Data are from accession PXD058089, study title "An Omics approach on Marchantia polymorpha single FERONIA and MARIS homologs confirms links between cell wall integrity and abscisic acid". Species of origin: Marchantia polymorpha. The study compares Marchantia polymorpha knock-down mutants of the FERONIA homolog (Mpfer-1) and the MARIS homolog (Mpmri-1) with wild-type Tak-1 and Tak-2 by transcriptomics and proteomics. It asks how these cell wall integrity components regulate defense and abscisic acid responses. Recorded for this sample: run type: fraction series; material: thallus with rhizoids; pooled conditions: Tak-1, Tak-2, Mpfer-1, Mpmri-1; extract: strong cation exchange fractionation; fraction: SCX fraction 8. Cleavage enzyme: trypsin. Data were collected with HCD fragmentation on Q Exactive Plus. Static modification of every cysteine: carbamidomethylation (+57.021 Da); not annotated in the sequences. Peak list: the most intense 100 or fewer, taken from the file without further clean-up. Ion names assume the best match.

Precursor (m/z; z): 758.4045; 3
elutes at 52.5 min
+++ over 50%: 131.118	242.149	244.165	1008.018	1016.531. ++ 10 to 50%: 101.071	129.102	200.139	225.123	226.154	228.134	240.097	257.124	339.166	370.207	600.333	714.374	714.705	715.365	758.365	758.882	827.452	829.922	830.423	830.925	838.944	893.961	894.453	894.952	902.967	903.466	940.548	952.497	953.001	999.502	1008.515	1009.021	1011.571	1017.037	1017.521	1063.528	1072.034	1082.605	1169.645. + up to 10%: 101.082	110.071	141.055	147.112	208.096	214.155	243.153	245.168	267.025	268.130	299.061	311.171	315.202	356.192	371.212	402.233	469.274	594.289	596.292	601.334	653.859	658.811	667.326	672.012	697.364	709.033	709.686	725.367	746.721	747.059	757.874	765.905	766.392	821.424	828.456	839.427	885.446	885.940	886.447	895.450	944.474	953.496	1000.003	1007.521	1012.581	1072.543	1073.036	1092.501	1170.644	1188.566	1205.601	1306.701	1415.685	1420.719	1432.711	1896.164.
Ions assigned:
ion	m/z
imm. Q	101.07
imm. H	110.07
y(1)-H2O	129.10
y(1)	147.11
internal QV-CO	200.14
a(2)	214.16
b(2)-NH3	225.12
y(2)-H2O	226.15
internal QV	228.13
b(2)	242.15
b(2) isotope	243.15
y(2)	244.17
y(2) isotope	245.17
internal QQ	257.12
y(3)	315.20
internal QQV	356.19
b(3)	370.21
b(3) isotope	371.21
y(4)	402.23
b(4)	469.27
b(10)^2+	596.29
y(6)	600.33
y(6) isotope	601.33
y(13)^2+	653.86
b(12)-NH3^2+	658.81
b(12)^2+	667.33
y(7)	714.37
b(13)-NH3^2+	715.37
y(15)-H2O^2+	765.91
y(15)-NH3^2+	766.39
y(8)	827.45
y(8) isotope	828.46
y(16)-H2O^2+	829.92
y(16)-NH3^2+	830.42
y(16)-NH3^2+ isotope	830.93
y(16)^2+	838.94
y(17)-H2O^2+	893.96
y(17)-NH3^2+	894.45
y(17)-NH3^2+ isotope	894.95
y(17)-NH3^2+ 2nd isotope	895.45
y(17)^2+	902.97
y(17)^2+ isotope	903.47
y(9)	940.55
y(18)^2+	952.50
y(18)^2+ isotope	953.00
y(18)^2+ 2nd isotope	953.50
y(19)-H2O^2+	1007.52
y(19)-NH3^2+	1008.02
y(19)-NH3^2+ isotope	1008.52
y(19)-NH3^2+ 2nd isotope	1009.02
y(10)	1011.57
y(10) isotope	1012.58
y(19)^2+	1016.53
y(19)^2+ isotope	1017.04
y(20)-NH3^2+	1072.03
y(20)-NH3^2+ isotope	1072.54
y(20)-NH3^2+ 2nd isotope	1073.04
y(11)	1082.61
y(12)	1169.65
y(12) isotope	1170.64
y(13)	1306.70
Rank 1: LQQVQQQNHSAALLNPTSAPK - very strong, 99%
Molecular formula: C97H161N31O32 | Mass error: -0.3 ppm | Backbone bonds with an ion: 16 of 20 | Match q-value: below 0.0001 | Order not shown by the fragments: L1-Q2, Q6-N8, P16-T17